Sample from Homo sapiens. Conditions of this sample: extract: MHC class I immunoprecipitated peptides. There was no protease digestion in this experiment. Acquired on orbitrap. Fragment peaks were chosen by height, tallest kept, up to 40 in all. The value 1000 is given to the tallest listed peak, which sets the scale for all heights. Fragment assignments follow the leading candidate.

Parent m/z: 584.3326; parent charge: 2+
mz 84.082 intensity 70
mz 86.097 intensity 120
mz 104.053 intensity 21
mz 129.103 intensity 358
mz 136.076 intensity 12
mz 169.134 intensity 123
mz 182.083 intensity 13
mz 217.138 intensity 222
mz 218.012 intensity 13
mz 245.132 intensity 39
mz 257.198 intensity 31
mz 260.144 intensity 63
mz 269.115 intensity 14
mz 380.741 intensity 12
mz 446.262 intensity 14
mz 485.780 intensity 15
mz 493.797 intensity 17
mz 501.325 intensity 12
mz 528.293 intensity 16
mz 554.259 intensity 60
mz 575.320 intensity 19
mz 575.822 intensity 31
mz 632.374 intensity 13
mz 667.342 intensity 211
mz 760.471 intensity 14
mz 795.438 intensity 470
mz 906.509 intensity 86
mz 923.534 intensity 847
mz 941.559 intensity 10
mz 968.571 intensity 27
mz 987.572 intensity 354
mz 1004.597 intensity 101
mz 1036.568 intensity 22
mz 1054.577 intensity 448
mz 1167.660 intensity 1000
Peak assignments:
1167.660: prec
923.534: y7
795.438: y6
1054.577: y8
217.138: a2
667.342: y5
86.097: immonium L/I
906.509: y7-NH3
84.082: immonium K-NH3
260.144: int. MK
554.259: y4
245.132: b2
257.198: int. KK
575.822: prec-NH3++
968.571: b8-H2O
1036.568: y8-H2O
104.053: immonium M
493.797: b8++
269.115: y2
182.083: y1
136.076: immonium Y
501.325: b4
Candidate: IMKKIRESY (almost certain, 99%)
Calculated mass: 1166.6482 Da
Share of listed intensity explained: 78%
Taxon: Homo sapiens
Measured neutral mass: 1166.651 Da
Residues whose order the peaks leave open: R6-E7